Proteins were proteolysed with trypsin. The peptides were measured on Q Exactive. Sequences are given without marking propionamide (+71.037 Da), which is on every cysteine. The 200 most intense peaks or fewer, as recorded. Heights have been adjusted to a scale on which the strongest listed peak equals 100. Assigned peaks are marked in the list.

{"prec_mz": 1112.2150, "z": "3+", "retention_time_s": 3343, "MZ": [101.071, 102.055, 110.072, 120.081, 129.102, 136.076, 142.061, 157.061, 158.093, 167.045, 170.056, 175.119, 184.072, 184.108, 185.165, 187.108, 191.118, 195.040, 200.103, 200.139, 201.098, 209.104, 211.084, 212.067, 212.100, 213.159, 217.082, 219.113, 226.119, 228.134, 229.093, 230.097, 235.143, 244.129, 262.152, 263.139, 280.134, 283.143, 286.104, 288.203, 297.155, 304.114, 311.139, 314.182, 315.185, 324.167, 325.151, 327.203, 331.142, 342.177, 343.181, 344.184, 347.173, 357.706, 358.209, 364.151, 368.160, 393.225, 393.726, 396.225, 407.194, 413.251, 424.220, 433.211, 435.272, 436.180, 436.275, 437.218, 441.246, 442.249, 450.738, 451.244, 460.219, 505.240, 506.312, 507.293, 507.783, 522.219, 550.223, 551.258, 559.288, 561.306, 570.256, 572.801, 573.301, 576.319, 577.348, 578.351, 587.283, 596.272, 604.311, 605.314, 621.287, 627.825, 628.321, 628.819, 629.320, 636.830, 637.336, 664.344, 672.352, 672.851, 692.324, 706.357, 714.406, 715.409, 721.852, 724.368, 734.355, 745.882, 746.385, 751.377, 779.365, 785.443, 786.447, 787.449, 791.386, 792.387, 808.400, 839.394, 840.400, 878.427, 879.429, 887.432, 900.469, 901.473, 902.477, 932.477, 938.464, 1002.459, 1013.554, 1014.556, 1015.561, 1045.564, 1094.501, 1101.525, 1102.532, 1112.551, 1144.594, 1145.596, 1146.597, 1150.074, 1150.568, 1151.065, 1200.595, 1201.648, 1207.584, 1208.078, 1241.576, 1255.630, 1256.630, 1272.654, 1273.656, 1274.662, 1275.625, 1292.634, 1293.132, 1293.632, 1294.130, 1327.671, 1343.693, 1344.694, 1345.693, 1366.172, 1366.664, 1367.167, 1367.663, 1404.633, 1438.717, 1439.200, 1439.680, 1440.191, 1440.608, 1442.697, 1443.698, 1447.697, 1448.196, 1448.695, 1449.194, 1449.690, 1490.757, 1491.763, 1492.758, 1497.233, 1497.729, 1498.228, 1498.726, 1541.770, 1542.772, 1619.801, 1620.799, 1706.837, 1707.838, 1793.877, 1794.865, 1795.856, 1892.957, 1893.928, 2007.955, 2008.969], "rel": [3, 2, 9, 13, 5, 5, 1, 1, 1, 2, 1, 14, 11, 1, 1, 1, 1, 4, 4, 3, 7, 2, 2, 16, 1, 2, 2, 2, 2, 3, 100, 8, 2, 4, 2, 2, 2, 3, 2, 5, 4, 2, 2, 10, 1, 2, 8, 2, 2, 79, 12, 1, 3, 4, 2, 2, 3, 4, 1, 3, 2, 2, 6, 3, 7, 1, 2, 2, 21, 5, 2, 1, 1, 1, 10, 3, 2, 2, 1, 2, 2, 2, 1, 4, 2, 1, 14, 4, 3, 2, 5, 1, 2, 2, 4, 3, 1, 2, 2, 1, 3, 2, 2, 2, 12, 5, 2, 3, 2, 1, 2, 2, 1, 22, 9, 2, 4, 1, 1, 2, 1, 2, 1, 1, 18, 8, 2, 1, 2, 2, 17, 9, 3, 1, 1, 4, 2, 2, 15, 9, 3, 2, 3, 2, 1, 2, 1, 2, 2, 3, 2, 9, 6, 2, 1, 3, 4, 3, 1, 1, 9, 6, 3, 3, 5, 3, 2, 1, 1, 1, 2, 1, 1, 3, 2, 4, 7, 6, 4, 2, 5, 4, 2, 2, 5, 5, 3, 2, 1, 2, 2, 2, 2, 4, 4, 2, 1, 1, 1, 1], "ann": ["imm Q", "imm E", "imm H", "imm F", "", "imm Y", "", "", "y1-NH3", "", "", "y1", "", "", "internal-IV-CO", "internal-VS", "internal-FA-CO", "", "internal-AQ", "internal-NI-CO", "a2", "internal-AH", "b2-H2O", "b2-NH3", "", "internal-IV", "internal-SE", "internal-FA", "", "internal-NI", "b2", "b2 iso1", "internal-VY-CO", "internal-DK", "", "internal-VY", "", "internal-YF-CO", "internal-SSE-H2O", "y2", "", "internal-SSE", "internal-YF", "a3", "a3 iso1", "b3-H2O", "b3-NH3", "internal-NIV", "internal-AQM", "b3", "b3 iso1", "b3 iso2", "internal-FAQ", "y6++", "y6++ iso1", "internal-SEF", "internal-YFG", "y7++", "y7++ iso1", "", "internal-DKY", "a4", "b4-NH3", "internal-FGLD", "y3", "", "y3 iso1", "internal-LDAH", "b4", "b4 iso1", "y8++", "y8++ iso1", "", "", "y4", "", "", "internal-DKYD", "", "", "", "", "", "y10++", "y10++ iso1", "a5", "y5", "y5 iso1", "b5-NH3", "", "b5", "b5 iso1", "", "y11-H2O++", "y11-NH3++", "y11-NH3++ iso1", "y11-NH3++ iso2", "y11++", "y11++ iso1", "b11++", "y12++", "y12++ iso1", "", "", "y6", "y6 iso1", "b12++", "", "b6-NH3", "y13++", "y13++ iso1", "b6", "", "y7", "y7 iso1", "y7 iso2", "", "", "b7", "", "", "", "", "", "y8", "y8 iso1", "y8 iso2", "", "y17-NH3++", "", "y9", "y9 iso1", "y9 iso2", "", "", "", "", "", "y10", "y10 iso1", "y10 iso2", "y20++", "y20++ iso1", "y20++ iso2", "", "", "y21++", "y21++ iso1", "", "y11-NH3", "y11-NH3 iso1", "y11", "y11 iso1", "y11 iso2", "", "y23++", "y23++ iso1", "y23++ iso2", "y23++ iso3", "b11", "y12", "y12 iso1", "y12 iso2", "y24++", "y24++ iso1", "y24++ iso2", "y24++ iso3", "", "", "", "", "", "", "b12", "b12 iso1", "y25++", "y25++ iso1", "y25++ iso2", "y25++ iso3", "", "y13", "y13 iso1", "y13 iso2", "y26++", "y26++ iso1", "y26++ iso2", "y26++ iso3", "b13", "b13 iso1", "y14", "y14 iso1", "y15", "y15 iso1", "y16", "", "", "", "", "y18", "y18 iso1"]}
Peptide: NNIVYFGLDKYDVSSEFAQMLDAHAAFLR
Est. probability: 0.99
Modifications: none
Explained intensity: 86%
Measured neutral mass: 3333.623 Da